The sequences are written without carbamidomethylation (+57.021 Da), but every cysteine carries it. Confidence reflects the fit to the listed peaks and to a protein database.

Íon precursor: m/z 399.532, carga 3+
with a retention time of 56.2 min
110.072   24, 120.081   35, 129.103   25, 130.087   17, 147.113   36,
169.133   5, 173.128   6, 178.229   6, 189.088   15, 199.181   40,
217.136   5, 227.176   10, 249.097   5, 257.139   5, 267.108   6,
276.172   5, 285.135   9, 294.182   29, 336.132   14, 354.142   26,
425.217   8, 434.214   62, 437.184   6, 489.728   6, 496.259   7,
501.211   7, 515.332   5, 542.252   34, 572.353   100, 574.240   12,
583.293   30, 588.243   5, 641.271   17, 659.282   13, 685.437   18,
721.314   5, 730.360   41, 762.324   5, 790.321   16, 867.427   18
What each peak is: 147.113 is y1, 294.182 is y2, 496.259 is y4, 583.293 is y5, 730.360 is y6, 867.427 is y7, 434.214 is y7^2, 542.252 is y9^2, 129.103 is y1-18, 130.087 is y1-17, 276.172 is y2-18, 489.728 is y8-18^2, 173.128 is a2, 249.097 is int(EH-18), 257.139 is int(HF-28), 267.108 is int(EH), 285.135 is int(HF), 336.132 is int(SEH-18), 354.142 is int(SEH), 437.184 is int(FSAM), 501.211 is int(SEHF), 110.072 is Imm-H, 120.081 is Imm-F
First choice: ISEHFSAMFK, confident, 99%
PTMs: none; Formula: C55H81N13O15S; Explained intensity: 62%; Bond coverage: 7 of 9; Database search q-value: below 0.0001; Order taken from the database: S2-E3, A7-M8

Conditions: Protein cleavage by trypsin. Fragmentation was carried out by HCD, with Orbitrap Fusion Lumos as the instrument.